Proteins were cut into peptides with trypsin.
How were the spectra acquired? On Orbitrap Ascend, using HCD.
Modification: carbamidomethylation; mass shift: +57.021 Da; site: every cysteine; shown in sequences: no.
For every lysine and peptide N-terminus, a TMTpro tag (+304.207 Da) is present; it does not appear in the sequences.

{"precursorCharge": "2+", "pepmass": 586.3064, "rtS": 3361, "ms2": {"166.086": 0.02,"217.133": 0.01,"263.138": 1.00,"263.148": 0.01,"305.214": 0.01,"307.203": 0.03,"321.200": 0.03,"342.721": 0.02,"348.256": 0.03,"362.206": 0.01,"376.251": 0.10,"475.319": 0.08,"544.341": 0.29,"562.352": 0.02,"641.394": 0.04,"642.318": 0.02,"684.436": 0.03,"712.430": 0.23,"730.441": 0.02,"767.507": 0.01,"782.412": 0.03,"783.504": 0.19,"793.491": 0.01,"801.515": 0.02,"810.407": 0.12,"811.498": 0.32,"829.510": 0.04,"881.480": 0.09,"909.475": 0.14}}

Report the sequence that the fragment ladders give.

The uncharged mass of the precursor at m/z 586.3064 (2+) is 1170.598 Da.

Starting from water plus a proton (19.018), the y series reads from the C-terminus:
y1 166.086: +147.068 = F
y2 263.138: +97.052 = P
y3 362.206: +99.068 = V
Step from the last y ion to MH+: 809.40 = a gap (residues unknown)

Reading from the N-terminal end, the b series starts at a proton (1.007):
b1 376.251: +375.244 = A with the terminal +304.21
b2 475.319: +99.068 = V
b3 642.318: +166.999 = S(+79.97)
b5 810.407: +168.089 = a mass that would fit A + P
b6 909.475: +99.068 = V
Step from the last b ion to MH+ less water: 244.12 = a mass that would fit F + P, or L/I + M

So far the sequence reads AVS[+79.9663][gap 168.089]VPF, with masses in place of the unread parts.

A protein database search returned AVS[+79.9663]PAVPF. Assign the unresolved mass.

PA accounts for the 168.089 gap (calc. 168.090).
Its calculated mass is 1170.601 Da, and the precursor gives 1170.598.

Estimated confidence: 99%
Fragment matches: 166.086 = y1 +F; 263.138 = y2 +P; 362.206 = y3 +V; 376.251 = b1 +A; 475.319 = b2 +V; 642.318 = b3 +S[+79.9663]; 810.407 = b5 +PA; 909.475 = b6 +V; 544.341 = b3-H3PO4; 641.394 = b4-H3PO4; 712.430 = b5-H3PO4; 811.498 = b6-H3PO4; 348.256 = a1; 782.412 = a5; 881.480 = a6; 305.214 = tag ion